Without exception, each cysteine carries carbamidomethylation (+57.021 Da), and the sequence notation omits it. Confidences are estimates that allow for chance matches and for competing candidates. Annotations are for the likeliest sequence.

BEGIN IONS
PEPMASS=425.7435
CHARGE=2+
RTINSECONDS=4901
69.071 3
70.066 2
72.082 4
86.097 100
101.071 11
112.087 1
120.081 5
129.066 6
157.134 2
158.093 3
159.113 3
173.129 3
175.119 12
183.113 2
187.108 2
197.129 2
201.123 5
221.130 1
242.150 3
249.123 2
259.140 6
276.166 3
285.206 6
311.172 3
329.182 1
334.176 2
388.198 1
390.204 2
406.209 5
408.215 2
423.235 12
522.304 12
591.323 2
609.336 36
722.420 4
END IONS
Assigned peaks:
72.082	immonium V
86.097	immonium L/I
101.071	a2
112.087	immonium R-NH3
120.081	immonium F
129.066	b2
158.093	y1-NH3
159.113	SV-CO internal
173.129	IS-CO internal
175.119	y1
183.113	IS-H2O internal
187.108	SV internal
201.123	IS internal
221.130	FT-CO internal
242.150	b3
249.123	FT internal
259.140	y2-NH3
276.166	y2
311.172	b4-H2O
329.182	b4
334.176	SVF internal
406.209	y3-NH3
423.235	y3
522.304	y4
591.323	y5-H2O
609.336	y5
722.420	y6
Interpretation: GAISVFTR (prob. 99%)
PTMs: none; Molecular formula: C38H63N11O11; Precursor error: +1.9 ppm; Share of listed intensity explained: 93%; Bond coverage: 6 of 7; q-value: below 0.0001; Residues whose order the peaks leave open: G1-A2

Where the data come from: Sample source (organism): Felis catus. The sample: material: brain tissue; health: healthy. Digestion was done with trypsin. The instrument in this experiment was Q Exactive HF; ions were fragmented by HCD.